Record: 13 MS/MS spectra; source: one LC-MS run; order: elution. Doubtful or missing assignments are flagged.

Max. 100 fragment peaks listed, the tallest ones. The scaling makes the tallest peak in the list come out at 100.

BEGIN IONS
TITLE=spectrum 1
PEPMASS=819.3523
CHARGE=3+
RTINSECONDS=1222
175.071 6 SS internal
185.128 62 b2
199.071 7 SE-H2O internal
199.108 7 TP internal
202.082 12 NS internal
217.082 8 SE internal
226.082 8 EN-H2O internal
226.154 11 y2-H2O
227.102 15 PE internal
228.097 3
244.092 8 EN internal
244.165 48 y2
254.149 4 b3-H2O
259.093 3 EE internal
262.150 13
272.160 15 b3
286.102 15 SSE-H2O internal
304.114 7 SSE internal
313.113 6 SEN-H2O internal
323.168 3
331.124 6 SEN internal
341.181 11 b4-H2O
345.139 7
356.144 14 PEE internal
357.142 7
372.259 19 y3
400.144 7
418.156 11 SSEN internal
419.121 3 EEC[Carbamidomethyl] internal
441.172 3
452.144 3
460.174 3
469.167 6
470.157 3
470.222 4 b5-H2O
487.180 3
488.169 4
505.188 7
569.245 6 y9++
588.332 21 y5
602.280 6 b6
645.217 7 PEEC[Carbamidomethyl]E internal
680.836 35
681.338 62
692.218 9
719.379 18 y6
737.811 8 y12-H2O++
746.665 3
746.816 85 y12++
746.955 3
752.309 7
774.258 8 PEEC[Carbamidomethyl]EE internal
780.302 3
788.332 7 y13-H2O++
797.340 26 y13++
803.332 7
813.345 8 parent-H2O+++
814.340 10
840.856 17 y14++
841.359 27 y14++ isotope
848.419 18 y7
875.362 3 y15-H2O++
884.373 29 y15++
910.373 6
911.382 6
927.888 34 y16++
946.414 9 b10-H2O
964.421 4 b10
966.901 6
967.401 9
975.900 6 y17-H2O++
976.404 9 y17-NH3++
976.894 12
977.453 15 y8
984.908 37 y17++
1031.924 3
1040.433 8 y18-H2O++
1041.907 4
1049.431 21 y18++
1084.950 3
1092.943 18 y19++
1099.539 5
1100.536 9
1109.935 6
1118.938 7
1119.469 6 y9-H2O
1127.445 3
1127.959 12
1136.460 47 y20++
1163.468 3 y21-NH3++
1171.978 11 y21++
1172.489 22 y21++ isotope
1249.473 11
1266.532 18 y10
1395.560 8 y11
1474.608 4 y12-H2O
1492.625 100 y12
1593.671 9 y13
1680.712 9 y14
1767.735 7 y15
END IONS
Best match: LASSENSSSTPEEC[Carbamidomethyl]EEMSEKPK, 99%
Calculated mass: 2455.0367 Da

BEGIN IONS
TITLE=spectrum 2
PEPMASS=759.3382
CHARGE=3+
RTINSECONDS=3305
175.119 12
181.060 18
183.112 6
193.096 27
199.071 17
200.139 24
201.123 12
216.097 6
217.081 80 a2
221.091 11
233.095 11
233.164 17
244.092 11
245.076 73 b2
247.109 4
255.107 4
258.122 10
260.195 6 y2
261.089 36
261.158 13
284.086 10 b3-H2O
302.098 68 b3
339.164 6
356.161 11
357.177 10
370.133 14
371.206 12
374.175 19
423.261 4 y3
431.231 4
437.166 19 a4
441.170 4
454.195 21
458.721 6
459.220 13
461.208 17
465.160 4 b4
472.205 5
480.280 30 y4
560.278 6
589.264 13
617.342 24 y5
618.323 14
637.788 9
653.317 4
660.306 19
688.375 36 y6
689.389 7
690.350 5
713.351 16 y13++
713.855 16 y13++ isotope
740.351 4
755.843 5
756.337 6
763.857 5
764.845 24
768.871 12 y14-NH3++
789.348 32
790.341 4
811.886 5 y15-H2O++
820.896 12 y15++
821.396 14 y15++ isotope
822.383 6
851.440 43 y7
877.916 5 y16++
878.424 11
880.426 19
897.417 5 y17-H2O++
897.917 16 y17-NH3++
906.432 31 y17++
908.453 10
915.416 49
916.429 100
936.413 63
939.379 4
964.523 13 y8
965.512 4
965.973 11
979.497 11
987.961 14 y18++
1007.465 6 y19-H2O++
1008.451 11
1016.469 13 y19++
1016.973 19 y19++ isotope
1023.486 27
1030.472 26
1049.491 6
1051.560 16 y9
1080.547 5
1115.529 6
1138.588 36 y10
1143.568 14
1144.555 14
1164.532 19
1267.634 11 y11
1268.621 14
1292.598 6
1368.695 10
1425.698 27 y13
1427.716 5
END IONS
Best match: DEGYGNSQGTESSLYAHGYLK, 99%
Calculated mass: 2275.0029 Da

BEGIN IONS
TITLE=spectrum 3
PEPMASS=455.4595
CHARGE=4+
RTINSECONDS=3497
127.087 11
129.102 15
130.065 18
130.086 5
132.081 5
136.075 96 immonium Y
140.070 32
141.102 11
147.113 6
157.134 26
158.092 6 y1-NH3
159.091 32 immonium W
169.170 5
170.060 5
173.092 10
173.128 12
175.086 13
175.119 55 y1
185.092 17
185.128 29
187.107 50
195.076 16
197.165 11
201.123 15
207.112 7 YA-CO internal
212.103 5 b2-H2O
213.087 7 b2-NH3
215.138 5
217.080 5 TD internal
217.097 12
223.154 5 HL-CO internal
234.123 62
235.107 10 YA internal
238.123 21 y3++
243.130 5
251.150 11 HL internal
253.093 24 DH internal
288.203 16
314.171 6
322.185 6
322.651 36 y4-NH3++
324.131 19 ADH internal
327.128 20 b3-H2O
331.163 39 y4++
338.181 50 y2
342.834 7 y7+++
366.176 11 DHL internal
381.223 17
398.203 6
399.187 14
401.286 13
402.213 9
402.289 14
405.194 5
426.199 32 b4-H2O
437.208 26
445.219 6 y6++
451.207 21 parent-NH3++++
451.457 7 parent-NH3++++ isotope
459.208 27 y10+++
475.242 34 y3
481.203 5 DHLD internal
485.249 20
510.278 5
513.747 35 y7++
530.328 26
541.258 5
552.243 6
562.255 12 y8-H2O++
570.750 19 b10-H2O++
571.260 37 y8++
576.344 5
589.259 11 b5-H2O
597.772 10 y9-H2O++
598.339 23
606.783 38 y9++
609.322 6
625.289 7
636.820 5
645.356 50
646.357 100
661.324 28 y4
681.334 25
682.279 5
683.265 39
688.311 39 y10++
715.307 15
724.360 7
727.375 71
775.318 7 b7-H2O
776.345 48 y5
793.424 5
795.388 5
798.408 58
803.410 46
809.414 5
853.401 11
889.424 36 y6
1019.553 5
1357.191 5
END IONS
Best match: QTDVYADHLDWHYR, 99%
Calculated mass: 1817.8121 Da

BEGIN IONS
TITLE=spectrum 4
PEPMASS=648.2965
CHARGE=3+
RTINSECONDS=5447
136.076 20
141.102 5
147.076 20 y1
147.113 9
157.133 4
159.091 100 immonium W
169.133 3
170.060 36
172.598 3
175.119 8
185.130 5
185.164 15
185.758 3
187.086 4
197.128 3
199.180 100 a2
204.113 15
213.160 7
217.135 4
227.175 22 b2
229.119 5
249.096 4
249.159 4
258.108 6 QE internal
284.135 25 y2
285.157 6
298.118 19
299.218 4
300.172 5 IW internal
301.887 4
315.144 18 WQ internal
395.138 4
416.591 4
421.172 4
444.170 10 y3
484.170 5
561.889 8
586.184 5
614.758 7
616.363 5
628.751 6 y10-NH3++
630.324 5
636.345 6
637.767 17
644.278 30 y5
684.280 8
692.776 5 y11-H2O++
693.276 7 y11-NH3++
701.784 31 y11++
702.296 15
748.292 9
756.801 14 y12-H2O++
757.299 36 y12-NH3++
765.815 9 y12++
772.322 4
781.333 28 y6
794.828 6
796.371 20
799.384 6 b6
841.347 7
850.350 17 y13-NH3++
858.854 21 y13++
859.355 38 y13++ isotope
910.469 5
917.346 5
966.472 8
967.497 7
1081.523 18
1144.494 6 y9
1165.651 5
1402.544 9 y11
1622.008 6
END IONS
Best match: IIWQEEDTFHSLC[Carbamidomethyl]HQ, 99%
Calculated mass: 1941.8679 Da

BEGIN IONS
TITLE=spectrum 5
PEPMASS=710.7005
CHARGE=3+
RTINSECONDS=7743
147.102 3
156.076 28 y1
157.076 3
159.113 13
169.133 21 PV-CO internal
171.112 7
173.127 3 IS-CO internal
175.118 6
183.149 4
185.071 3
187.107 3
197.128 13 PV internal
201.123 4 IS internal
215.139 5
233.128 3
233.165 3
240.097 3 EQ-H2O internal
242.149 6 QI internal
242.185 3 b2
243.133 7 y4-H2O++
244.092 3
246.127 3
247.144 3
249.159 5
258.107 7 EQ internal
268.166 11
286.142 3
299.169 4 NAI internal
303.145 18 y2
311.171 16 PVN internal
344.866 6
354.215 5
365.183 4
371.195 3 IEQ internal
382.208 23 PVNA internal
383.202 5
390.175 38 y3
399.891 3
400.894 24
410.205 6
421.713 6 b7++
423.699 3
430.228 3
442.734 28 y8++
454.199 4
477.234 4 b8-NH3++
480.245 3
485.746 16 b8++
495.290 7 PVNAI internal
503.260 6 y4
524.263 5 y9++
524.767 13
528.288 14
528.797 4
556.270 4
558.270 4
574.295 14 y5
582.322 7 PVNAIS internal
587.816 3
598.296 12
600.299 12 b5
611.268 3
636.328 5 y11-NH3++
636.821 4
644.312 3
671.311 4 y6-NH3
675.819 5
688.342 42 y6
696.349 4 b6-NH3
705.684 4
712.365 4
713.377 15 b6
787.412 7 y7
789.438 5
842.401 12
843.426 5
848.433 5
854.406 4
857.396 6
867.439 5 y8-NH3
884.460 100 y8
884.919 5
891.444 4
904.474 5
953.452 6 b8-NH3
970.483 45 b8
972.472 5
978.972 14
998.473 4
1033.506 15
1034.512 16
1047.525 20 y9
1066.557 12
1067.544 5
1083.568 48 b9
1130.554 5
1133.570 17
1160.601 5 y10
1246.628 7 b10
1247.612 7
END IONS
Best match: LKEN[Deamidated]NIEQIYPVNAISFH, 65% or LKENN[Deamidated]IEQIYPVNAISFH, 35%
Positional isomers that this scan does not fully resolve.

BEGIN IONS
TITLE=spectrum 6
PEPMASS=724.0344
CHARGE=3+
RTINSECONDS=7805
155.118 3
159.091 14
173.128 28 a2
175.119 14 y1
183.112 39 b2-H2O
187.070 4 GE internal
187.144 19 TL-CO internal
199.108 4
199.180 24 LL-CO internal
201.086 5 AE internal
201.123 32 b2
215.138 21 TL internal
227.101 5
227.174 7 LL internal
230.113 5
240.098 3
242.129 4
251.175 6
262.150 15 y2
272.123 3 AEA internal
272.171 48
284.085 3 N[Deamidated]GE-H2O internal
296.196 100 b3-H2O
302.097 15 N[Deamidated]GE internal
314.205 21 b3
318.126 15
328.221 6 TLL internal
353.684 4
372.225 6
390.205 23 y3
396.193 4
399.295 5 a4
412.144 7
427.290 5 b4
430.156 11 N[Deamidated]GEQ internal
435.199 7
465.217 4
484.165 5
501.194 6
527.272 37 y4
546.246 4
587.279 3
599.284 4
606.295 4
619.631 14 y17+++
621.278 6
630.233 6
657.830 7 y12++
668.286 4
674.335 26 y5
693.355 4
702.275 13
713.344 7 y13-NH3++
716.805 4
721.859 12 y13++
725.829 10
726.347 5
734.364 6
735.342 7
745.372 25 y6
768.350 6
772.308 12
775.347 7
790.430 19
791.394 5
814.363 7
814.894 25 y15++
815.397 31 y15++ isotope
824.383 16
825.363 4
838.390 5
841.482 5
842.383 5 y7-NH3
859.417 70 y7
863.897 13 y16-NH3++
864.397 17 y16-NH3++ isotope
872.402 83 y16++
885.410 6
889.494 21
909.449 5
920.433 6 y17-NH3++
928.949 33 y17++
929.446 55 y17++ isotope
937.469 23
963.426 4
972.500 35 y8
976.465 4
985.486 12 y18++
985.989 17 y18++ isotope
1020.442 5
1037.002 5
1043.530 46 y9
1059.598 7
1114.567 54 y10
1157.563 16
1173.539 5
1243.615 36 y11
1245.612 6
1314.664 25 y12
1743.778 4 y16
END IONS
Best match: VTLLN[Deamidated]GEQAEAAINAFHQSR, 99%
Calculated mass: 2169.0814 Da

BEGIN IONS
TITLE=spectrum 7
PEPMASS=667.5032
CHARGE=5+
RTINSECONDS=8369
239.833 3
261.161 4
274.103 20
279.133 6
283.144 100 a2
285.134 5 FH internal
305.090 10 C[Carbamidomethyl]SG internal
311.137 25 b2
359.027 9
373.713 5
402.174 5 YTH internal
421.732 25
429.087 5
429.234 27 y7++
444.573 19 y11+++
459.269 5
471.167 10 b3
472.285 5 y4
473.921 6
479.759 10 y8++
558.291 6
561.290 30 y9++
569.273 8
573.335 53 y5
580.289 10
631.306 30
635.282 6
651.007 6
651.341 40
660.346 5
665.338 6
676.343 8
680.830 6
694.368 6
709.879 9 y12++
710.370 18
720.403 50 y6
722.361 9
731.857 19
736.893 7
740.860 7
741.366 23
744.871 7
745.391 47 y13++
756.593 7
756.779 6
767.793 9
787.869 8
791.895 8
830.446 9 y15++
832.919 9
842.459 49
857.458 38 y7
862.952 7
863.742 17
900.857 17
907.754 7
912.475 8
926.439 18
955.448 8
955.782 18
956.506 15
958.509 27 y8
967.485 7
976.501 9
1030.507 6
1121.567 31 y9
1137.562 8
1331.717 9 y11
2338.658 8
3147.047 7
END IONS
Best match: YFC[Carbamidomethyl]SGMDNDFHHYGLASPIYTHFTSPIR, 90%
Calculated mass: 3332.4808 Da

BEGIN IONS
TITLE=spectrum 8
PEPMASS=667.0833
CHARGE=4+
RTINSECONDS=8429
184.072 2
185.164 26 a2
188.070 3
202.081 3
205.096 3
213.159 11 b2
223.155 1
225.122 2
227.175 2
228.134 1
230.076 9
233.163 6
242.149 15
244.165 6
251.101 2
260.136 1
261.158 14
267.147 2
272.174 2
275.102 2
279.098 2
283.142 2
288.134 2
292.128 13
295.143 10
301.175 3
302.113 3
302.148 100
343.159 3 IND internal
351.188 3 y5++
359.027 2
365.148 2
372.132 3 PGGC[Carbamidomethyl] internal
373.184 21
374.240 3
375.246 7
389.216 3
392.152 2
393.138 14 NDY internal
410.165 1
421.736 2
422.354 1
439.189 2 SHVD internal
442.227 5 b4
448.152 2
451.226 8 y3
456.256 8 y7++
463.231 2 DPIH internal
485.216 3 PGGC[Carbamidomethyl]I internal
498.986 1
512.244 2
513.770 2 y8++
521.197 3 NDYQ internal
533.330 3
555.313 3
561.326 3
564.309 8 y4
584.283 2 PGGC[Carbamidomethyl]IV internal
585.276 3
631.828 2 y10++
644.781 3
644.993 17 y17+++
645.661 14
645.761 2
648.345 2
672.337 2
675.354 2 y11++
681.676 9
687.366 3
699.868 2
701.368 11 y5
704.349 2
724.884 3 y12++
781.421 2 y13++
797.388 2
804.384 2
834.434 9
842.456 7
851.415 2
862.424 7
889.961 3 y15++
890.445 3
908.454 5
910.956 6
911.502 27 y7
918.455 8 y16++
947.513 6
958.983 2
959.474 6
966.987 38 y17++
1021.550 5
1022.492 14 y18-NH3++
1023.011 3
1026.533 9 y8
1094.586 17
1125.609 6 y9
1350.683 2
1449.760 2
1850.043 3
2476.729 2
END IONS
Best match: VINDYQPGGC[Carbamidomethyl]IVSHVDPIHIFER, 99%
Calculated mass: 2664.3119 Da

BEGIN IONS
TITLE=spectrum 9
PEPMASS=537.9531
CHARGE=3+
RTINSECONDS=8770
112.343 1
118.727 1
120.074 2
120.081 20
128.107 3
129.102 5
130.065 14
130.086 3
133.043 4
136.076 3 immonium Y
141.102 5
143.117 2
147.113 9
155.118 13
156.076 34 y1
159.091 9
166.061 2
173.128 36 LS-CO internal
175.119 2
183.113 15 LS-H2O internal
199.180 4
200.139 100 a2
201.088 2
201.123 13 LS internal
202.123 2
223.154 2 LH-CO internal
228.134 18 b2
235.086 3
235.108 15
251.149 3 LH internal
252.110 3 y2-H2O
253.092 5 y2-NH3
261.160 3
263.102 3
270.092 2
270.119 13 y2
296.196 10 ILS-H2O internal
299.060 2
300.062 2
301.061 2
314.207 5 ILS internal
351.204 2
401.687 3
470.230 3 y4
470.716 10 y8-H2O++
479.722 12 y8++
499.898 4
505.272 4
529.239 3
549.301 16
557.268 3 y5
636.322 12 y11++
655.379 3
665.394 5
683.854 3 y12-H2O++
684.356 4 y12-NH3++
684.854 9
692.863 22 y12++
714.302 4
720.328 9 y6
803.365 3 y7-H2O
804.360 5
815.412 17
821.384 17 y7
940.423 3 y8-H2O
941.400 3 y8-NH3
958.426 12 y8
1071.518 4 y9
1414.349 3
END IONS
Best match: NILSILHTYSSLNH, 99%
Calculated mass: 1610.8417 Da

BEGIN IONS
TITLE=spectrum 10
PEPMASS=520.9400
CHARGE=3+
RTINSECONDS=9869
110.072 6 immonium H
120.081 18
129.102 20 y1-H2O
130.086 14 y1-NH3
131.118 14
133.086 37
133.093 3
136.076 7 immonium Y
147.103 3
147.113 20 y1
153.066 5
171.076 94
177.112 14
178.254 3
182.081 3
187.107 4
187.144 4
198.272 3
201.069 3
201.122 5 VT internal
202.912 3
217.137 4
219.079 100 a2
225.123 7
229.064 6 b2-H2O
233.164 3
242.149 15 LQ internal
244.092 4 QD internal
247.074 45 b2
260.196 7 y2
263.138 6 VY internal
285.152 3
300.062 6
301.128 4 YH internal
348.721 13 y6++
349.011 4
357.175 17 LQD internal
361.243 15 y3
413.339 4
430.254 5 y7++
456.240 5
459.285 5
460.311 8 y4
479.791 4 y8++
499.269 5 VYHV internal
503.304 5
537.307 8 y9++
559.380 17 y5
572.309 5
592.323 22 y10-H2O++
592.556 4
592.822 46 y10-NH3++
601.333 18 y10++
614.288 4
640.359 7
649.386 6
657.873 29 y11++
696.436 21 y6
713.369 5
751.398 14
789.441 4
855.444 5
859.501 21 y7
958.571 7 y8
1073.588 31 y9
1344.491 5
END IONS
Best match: DMLQDVYHVVTLK, 99%
Calculated mass: 1559.8018 Da

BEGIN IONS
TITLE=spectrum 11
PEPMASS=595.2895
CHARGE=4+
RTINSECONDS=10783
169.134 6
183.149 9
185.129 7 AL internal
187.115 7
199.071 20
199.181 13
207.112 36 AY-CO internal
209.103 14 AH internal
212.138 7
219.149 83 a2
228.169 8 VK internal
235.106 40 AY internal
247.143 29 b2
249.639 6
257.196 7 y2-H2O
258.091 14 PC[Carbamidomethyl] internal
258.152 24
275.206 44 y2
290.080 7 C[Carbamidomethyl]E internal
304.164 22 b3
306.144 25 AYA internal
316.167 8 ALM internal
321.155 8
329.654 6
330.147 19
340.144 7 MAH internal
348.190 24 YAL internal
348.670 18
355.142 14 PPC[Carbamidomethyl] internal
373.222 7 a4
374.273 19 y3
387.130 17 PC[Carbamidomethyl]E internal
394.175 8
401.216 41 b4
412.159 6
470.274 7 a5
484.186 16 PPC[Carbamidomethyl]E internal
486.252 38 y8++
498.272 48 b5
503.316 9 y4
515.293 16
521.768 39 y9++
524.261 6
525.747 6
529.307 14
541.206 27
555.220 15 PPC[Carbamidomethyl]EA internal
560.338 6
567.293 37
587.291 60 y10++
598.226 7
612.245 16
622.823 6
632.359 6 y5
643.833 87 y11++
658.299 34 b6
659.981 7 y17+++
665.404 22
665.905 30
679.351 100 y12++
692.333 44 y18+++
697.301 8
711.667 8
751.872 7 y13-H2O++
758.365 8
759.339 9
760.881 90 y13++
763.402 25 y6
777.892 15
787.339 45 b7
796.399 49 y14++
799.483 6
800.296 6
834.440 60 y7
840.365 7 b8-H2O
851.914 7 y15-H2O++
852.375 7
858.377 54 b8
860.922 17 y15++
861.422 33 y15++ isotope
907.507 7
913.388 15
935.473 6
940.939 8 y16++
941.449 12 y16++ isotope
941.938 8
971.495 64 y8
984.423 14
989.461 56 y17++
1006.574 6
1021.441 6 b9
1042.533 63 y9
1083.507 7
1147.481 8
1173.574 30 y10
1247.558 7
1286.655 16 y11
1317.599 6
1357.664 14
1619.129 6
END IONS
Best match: VFGPPC[Carbamidomethyl]EAYALMAHAMEEVKK, 99%
Calculated mass: 2377.1269 Da
Likely interfering peptide: HPVLC[Carbamidomethyl]QSLLPILVQHITGPVR/4 at m/z 595.09, with y5 529.307, y8 907.507, b8 935.473, y9 1006.574

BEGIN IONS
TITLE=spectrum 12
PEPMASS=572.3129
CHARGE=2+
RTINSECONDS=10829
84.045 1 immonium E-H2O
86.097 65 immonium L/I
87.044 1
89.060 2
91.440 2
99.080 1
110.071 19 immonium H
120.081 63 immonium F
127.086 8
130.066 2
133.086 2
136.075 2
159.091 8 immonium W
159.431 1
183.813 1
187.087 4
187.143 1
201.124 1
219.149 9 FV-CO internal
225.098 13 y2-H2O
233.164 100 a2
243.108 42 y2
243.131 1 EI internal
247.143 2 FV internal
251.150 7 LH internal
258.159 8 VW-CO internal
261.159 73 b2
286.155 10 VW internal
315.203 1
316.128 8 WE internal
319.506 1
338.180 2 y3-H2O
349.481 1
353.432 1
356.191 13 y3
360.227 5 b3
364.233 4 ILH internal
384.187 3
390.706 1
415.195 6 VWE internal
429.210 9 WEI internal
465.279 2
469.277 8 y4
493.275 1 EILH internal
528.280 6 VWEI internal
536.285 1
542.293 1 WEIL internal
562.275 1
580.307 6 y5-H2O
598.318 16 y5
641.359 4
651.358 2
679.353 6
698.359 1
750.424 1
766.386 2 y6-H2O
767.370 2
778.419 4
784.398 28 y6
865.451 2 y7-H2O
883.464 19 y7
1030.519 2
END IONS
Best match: LFVWEILHS, 99%
Calculated mass: 1142.6124 Da

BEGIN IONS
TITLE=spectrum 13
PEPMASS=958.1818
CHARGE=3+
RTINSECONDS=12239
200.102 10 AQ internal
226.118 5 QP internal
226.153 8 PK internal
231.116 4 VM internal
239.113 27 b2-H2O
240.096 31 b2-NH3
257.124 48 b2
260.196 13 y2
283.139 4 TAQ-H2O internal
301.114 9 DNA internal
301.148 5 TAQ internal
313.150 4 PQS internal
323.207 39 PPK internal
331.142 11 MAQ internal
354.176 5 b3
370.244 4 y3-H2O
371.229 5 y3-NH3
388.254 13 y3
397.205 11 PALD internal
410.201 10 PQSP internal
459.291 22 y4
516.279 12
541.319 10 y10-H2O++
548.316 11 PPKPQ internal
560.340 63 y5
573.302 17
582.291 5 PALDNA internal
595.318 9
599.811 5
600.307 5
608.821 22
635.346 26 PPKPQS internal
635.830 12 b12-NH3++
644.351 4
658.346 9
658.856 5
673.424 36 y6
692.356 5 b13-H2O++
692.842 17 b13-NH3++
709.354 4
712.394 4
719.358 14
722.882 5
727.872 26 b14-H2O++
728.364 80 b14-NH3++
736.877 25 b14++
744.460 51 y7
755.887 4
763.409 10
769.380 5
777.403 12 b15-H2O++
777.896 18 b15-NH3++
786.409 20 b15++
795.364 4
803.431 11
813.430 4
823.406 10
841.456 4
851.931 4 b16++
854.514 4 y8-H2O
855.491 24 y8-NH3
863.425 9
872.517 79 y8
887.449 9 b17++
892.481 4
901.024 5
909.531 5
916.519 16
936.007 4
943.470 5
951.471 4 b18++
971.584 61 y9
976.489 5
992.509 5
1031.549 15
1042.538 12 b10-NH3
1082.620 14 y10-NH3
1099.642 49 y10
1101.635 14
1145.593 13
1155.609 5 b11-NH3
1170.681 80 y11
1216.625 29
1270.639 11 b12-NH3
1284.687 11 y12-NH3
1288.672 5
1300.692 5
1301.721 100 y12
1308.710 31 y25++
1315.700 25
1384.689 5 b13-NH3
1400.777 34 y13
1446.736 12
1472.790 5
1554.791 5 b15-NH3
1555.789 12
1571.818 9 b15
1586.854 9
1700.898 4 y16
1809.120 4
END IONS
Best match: QQPPKPQSPALDNAVMAQVQAITAQLK, 99%
Calculated mass: 2871.5277 Da

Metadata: Sample source (organism): Homo sapiens. Recorded for this sample: strain: K562; treatment: none (nuclear proteome); extract: nuclear extract, FASP digest; method: label-free, SAX fractionation; fraction: SAX pH 4. Fragmentation was done with HCD.